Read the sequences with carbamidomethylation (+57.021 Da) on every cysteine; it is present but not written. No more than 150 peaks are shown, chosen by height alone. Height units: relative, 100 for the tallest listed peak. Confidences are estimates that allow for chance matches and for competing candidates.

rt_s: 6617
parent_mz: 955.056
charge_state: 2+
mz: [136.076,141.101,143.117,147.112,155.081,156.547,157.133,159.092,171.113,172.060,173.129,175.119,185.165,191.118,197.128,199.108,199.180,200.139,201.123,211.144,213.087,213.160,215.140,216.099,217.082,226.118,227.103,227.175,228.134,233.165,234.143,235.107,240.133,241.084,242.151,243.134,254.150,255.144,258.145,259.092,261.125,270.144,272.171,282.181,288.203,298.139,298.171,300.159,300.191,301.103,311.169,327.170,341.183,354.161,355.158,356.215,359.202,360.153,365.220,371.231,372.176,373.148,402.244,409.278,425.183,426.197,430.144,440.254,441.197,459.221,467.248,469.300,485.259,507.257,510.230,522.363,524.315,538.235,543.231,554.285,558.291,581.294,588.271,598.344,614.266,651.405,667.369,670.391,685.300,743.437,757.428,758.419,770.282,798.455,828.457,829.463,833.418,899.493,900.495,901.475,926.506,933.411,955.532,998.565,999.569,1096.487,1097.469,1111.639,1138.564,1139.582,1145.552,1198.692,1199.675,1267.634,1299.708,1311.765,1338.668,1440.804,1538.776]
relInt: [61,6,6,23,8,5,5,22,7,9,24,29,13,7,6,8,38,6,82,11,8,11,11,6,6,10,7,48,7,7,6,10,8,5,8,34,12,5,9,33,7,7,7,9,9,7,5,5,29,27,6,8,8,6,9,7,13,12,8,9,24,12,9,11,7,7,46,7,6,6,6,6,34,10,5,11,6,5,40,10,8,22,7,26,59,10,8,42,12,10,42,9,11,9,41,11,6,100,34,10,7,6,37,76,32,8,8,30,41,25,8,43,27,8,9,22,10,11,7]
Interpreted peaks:
m/z 175.12: y1 +R
m/z 272.17: y2 +P
m/z 359.20: y3 +S
m/z 670.39: y6 +PTL
m/z 757.43: y7 +S
m/z 828.46: y8 +A
m/z 899.49: y9 +A
m/z 998.57: y10 +V
m/z 1111.64: y11 +L
m/z 1198.69: y12 +S
m/z 1311.77: y13 +L
m/z 1440.80: y14 +E
m/z 227.18: b2 +II
m/z 469.30: b4 +IE
m/z 598.34: b5 +E
m/z 798.46: b7 +LS
m/z 255.14: y2-17
m/z 199.18: a2
m/z 242.15: int VAA
m/z 282.18: int SLV-18
m/z 300.19: int SLV
m/z 356.22: int IIE
m/z 371.23: int SLVA
m/z 372.18: int IEE
m/z 485.26: int IIEE
m/z 829.46: y8 isotope
m/z 900.50: y9 isotope
m/z 999.57: y10 isotope
Candidate: IIIEELSLVAASPTLSPR (99%)
Mods: none
Formula: C86H149N21O27
Calculated monoisotopic mass: 1908.0932 Da
Matched intensity: 39%
Bonds covered: 13 of 17
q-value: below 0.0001
Protein match: Serine/threonine-protein kinase N2 (PKN2, Q16513)
Neutral mass: 1908.097 Da

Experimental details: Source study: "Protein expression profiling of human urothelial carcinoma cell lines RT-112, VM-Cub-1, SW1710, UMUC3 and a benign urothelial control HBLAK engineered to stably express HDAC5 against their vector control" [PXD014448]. The sample analysed here came from Homo sapiens. The sample: strain: RT-112; material: cultured cells; genotype: empty vector control; health: urothelial carcinoma; medium: DMEM GlutaMAX with 10% fetal calf serum. The peptides come from proteins digested with trypsin. The peptide ions were fragmented by HCD; the mass spectrometer was Q Exactive.